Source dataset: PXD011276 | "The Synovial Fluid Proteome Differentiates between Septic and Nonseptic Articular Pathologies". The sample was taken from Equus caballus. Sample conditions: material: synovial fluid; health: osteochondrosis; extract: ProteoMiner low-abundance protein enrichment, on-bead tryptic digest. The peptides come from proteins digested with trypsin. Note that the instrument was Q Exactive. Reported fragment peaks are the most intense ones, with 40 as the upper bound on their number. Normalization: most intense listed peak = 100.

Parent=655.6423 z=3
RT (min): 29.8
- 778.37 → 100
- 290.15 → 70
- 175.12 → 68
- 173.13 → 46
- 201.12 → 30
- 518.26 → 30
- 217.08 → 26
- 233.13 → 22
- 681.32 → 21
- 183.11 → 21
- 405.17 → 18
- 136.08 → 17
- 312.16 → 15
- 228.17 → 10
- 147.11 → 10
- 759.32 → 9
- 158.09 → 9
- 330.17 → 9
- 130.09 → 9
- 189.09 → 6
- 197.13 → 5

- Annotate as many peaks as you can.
  778.37  y6+
290.15  y2+
175.12  y1+
173.13  a2+
201.12  b2+
518.26  y4+
217.08  int(SE)
681.32  y5+
183.11  b2-H2O+
405.17  y3+
136.08  Imm-Y
312.16  b3-H2O+
228.17  int(VK)
158.09  y1-NH3+
330.17  b3+
189.09  int(SE-CO)

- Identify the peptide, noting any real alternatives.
  ISEVKEEQEDPYLN(deam)DR
How sure: 99%

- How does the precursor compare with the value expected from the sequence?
  Theoretical m/z = 655.6410, thus error = +2.0 ppm.